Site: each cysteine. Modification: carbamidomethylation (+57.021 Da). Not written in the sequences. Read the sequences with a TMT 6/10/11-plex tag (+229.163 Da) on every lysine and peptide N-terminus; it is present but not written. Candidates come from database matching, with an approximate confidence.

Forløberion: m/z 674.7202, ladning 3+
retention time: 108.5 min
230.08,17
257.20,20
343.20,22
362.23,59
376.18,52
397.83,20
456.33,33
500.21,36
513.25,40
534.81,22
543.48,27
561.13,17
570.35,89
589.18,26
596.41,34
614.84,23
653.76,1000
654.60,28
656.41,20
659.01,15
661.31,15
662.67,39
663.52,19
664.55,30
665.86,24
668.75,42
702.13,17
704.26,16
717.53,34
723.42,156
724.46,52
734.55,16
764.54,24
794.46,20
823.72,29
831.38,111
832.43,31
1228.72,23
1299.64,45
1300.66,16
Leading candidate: MLDLEPASAAAPLHK (almost certain, 99%)
PTMs: only the fixed ones; Chemical formula: C85[13C]8H154N20[15N]2O25S; Mass error: +0.1 ppm; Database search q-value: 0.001; Neutral mass: 2021.139 Da
Peaks accounted for:
- y2^2, 257.20
- y4^2, 362.23
- y1, 376.18
- b7^2, 500.21
- y2, 513.25
- b8-H2O^2, 534.81
- b9-H2O^2, 570.35
- b3, 589.18
- y10^2, 596.41
- b10^2, 614.84
- precursor-H2O^3, 668.75
- y12^2, 717.53
- y4, 723.42
- y4+i, 724.46
- y5, 794.46
- b5 or y14^2, 831.38
- b10, 1228.72
- b11, 1299.64
- b11+i, 1300.66

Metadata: Sample from Homo sapiens. Proteins were digested with trypsin. The peptide ions were fragmented by CID; the mass spectrometer was Orbitrap Fusion. Fragment m/z values are accurate only to about 0.5.